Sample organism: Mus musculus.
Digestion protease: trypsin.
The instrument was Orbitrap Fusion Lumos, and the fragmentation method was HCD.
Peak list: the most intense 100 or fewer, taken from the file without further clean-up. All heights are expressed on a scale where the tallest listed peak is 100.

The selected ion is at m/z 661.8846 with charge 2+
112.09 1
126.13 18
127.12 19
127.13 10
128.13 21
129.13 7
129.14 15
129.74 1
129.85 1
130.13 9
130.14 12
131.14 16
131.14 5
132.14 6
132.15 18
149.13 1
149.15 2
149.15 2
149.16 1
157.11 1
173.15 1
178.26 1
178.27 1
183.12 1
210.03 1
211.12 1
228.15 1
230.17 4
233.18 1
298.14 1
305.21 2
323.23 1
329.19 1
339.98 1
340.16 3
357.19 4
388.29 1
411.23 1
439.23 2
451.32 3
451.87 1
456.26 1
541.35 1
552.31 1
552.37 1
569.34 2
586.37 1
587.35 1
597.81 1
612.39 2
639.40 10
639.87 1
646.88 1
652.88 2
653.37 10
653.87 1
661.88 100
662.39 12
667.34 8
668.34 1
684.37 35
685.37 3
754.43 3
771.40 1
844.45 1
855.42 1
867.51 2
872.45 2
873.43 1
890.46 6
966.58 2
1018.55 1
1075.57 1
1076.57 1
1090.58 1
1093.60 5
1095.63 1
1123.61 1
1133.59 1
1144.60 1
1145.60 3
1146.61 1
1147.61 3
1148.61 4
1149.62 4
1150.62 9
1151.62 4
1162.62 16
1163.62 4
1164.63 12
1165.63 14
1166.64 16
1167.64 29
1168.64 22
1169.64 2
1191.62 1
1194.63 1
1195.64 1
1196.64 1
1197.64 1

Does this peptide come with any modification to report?
Yes; a TMTpro tag on K9.

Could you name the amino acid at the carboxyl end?
Lysine, symbol K.

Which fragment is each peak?
y1 +K(+304.21)	451.32
y2 +T	552.37
y3 +S	639.40
y4 +D	754.43
y5 +L	867.51
y6 +V	966.58
y7 +E	1095.63
b2 +RA	228.15
b3 +E	357.19
b4 +V	456.26
b5 +L	569.34
b6 +D	684.37
b7 +S	771.40
b8 +T	872.45
b2-17	211.12
b3-17	340.16
b4-17	439.23
b5-17	552.31
b6-17	667.34
b8-17	855.42
a3	329.19
a5	541.35
a8	844.45
precursor-18^2	652.88
precursor-17^2	653.37
precursor^2	661.88
imm. R-17	112.09
whole tag	305.21
reporter ion	126.13
reporter ion	127.12
reporter ion	127.13
reporter ion	128.13
reporter ion	129.13
reporter ion	129.14
reporter ion	130.13
reporter ion	130.14
reporter ion	131.14
reporter ion	131.14
reporter ion	132.14
reporter ion	132.15
precursor-17^2+i	653.87
precursor^2+i	662.39
b6-17+i	668.34
b6+i	685.37

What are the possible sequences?
RAEVLDSTK(+304.21)
Posterior probability: 99%